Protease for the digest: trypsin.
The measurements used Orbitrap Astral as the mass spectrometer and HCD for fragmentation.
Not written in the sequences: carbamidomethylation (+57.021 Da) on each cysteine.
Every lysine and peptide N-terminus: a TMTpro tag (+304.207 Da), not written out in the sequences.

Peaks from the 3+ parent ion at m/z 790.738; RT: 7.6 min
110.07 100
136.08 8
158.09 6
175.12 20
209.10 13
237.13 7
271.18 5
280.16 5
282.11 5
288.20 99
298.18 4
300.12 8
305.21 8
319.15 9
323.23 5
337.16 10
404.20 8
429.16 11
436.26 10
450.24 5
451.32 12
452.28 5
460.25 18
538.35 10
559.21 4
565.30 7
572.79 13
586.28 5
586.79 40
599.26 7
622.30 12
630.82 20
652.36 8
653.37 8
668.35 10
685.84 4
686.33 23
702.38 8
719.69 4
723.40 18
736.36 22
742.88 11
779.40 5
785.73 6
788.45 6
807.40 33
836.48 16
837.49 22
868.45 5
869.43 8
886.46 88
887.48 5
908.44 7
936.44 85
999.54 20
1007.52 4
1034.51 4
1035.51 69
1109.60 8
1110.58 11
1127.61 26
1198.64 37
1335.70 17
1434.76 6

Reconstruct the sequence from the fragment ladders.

The precursor m/z of 790.738 at charge 3+ translates to a neutral mass of 2369.192 Da.

y ions, from the C-terminus, starting at water plus a proton (19.018):
y1 175.12: +156.10 = R
y2 288.20: +113.08 = L/I
y4 460.25: +172.05 = a gap, perhaps D + G
y6 702.38: +242.13 = a gap, perhaps E + L/I
y8 886.46: +184.08 = a gap, perhaps P + S
y9 999.54: +113.08 = L/I
y10 1127.61: +128.07 = Q
y11 1198.64: +71.03 = A
y12 1335.70: +137.06 = H
y13 1434.76: +99.06 = V
MH+ exceeds the last y ion by 935.44, corresponding to a gap of unknown composition

b series, N-terminal residue first, counted from a proton (1.007):
b1 436.26: +435.25 = M with the terminal +304.21
b2 565.30: +129.04 = E
b 736.36: +171.06 = a gap, perhaps G + N
b 807.40: +71.04 = A
b 936.44: +129.04 = E
b 1035.51: +99.07 = V

Putting the steps together: ME[171.06 Da]AEVHAQL[184.08 Da][242.13 Da][172.05 Da]LR. This is not a full sequence. I and L are not distinguished.

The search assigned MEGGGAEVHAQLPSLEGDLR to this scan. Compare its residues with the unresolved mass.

GGG accounts for the 171.06 gap (calc. 171.064).
PS accounts for the 184.08 gap (calc. 184.085).
LE accounts for the 242.13 gap (calc. 242.127).
GD accounts for the 172.05 gap (calc. 172.048).
Calculated mass 2369.197 Da; observed 2369.192 Da.

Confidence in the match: near certain
Matched peaks: 110.07 immonium H, 158.09 y1-NH3, 175.12 y1, 209.10 int HA, 237.13 int VH, 271.18 y2-NH3, 280.16 int LPS-H2O, 288.20 y2, 298.18 int LPS, 305.21 intact tag, 337.16 int HAQ, 436.26 b1, 450.24 int HAQL, 460.25 y4, 565.30 b2, 586.79 b9 2+, 599.26 int PSLEGD, 622.30 b10 2+, 668.35 y12 2+, 686.33 b11 2+, 702.38 y6, 736.36 b5, 742.88 b12 2+, 779.40 a6, 807.40 b6, 868.45 y8-H2O, 869.43 y8-NH3, 886.46 y8, 908.44 a7, 936.44 b7, 999.54 y9, 1035.51 b8, 1109.60 y10-H2O, 1110.58 y10-NH3, 1127.61 y10, 1198.64 y11, 1335.70 y12, 1434.76 y13
Probable co-eluting peptide: FAEALPSDEEGESYSK, 3+, precursor 789.73. Ions: 451.32 y1, 538.35 y2, 652.36 b3, 723.40 b4, 788.45 y4, 836.48 b5